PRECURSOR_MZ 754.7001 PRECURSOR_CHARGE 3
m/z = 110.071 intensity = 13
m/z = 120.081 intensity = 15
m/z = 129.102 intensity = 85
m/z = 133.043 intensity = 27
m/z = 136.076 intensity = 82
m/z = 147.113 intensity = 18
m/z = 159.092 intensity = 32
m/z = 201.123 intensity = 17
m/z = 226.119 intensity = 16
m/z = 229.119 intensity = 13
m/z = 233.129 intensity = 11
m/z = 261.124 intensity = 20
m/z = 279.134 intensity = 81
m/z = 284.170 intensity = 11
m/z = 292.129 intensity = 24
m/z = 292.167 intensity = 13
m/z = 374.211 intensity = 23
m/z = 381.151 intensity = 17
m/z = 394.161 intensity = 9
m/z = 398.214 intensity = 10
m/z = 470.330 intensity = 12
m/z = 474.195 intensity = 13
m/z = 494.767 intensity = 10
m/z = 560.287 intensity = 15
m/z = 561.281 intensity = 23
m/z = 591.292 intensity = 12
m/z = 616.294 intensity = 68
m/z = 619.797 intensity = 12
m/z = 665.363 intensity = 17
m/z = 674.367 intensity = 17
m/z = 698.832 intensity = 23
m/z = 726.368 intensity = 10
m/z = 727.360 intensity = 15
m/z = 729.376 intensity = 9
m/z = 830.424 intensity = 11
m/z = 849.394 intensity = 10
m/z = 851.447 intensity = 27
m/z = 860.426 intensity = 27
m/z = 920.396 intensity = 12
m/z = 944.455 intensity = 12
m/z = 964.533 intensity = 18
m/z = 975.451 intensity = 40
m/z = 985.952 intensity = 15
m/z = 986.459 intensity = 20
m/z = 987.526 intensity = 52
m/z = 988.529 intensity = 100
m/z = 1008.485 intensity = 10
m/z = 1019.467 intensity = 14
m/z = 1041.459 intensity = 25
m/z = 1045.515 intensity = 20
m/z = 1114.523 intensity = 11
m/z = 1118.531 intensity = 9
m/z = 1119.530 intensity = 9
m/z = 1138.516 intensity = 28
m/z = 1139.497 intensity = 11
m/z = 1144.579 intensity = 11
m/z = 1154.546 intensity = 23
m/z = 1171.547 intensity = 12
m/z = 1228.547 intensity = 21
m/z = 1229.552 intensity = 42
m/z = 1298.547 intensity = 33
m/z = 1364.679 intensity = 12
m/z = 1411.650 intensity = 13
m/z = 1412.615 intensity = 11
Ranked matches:
#1 KYPYLWLC[+57.0215]YN[+0.9840]GEIYNHK - 0.90
Mods: carbamidomethylation on C8 and deamidation on N10
Chemical formula: C108H148N24O28S
Calculated monoisotopic mass: 2261.0616 Da
Error: +7.5 ppm
Share of listed intensity explained: 40%
Species: Mus musculus
Precursor neutral mass: 2261.078 Da
Stretches of unproven order: K1-Y2, P3-L5, G11-E12
Peak assignments: y1 147.11 | y2 284.17 | y3 398.21 | y4 561.28 | y5 674.37 | y7 860.43 | y8 975.45 | y9 1138.52 | y10 1298.55 | y11 1411.65 | y15++ 985.95 | b2 292.17 | b5 665.36 | b6 851.45 | b7 964.53 | y1-H2O 129.10 | int. PYLW 560.29 | imm(H) 110.07 | imm(C(cam)) 133.04 | imm(Y) 136.08 | imm(W) 159.09 | y15++ iso1 986.46

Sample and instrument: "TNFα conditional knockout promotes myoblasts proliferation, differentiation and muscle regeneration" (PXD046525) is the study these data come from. In terms of species, the sample is from Mus musculus. Sample details: material: primary myoblasts; genotype: floxed control (Tnf flox); time: 2 days differentiation; extract: cytoplasmic protein fraction. The sample was digested using trypsin. Spectra were acquired by HCD fragmentation; the instrument was Orbitrap Exploris 480.